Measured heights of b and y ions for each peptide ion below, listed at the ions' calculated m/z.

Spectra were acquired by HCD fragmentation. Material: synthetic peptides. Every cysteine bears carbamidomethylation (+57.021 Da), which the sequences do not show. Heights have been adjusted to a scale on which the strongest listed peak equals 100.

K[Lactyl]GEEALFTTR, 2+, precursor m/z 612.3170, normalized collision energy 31
175.119	34	y1
258.145	81	b2
276.167	17	y2
319.187	1	y5(2+)
377.214	50	y3
387.187	77	b3
419.227	1	y7(2+)
474.737	1	b8(2+)
516.230	27	b4
524.283	77	y4
587.267	10	b5
637.367	57	y5
700.351	6	b6
708.404	80	y6
837.446	73	y7
847.420	1	b7
948.467	11	b8
966.489	55	y8
1023.511	100	y9

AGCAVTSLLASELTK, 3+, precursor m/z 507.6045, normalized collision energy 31
129.066	20	b2
147.113	43	y1
248.160	41	y2
360.134	22	b4
361.245	8	y3
481.282	11	y9(2+)
490.287	100	y4
577.319	59	y5
648.356	76	y6
760.366	8	b8
761.440	31	y7
874.524	10	y8

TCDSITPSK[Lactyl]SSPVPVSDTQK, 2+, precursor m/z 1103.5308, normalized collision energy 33
147.113	5	y1
376.219	10	y3
491.246	6	y4
578.278	20	y5
764.896	6	y14(2+)
774.399	100	y7
970.520	21	y9
1057.552	11	y10
1144.584	16	y11
1344.701	7	y12
1528.785	37	y14
1629.833	11	y15

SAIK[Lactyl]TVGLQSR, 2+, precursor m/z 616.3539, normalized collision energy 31
159.076	31	b2
175.119	100	y1
262.151	16	y2
272.160	19	b3
390.210	6	y3
472.277	11	b4
480.777	11	y8(2+)
503.294	6	y4
529.298	4	b10(2+)
537.319	6	y9(2+)
560.315	46	y5
659.383	29	y6
760.431	69	y7
960.547	29	y8
970.557	1	b9
1057.589	1	b10
1073.631	7	y9

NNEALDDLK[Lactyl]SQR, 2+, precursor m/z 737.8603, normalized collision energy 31
175.119	26	y1
229.093	89	b2
303.178	15	y2
358.136	68	b3
390.210	48	y3
409.722	1	y6(2+)
429.173	41	b4
523.777	2	y8(2+)
542.257	6	b5
543.259	6	b9(2+)
559.296	1	y9(2+)
590.326	29	y4
680.839	2	y11(2+)
703.410	30	y5
772.311	2	b7
818.437	38	y6
885.395	2	b8
933.464	100	y7
1046.548	80	y8
1085.511	1	b9
1117.585	83	y9
1172.543	1	b10
1246.627	30	y10
1360.670	1	y11

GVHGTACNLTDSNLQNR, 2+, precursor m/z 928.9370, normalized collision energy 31
157.097	2	b2
175.119	29	y1
289.162	12	y2
294.156	71	b3
351.178	20	b4
417.220	4	y3
452.225	27	b5
523.262	16	b6
664.288	1	b13(2+)
683.293	13	b7
731.379	62	y6
797.336	10	b8
841.881	23	b16(2+)
846.406	15	y7
850.892	100	y15(2+)
900.426	4	y16(2+)
910.420	10	b9
947.454	15	y8
1011.468	1	b10
1060.538	15	y9
1126.495	4	b11
1174.581	7	y10
1213.527	1	b12
1334.612	24	y11
1405.649	11	y12
1506.697	11	y13
1563.718	36	y14
1568.712	1	b15